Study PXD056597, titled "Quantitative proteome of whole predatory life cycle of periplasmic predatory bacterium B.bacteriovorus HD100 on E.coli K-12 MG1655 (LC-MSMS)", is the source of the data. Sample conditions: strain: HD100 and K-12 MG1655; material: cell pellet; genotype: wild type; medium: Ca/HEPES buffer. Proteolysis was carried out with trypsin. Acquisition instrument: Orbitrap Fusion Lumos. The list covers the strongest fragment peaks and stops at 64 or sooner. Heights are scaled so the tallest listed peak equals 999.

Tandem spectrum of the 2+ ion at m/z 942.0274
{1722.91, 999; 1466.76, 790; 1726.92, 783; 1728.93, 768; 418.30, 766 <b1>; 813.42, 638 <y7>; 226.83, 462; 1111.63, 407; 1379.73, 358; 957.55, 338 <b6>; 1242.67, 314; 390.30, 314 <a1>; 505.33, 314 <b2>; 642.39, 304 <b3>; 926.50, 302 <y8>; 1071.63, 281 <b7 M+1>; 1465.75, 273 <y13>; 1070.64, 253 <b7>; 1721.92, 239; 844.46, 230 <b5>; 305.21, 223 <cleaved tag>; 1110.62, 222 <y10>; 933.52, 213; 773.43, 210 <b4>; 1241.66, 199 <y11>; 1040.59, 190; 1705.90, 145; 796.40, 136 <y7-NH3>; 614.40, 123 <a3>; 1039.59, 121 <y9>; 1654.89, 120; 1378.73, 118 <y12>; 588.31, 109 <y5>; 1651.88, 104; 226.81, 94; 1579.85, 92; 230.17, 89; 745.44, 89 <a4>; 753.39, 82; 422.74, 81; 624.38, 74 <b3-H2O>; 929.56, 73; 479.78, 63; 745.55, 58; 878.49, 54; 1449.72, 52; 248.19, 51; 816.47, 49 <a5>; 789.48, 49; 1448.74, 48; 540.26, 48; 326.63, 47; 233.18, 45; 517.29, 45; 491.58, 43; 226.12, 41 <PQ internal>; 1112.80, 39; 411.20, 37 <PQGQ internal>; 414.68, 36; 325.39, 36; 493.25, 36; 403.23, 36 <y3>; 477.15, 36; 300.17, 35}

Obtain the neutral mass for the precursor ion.
Neutral mass = 2 × (m/z − 1.00728) = 1882.040 Da.

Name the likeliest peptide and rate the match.
(tmtpro)-ISHMALLPQGQVER [near certain, 99%]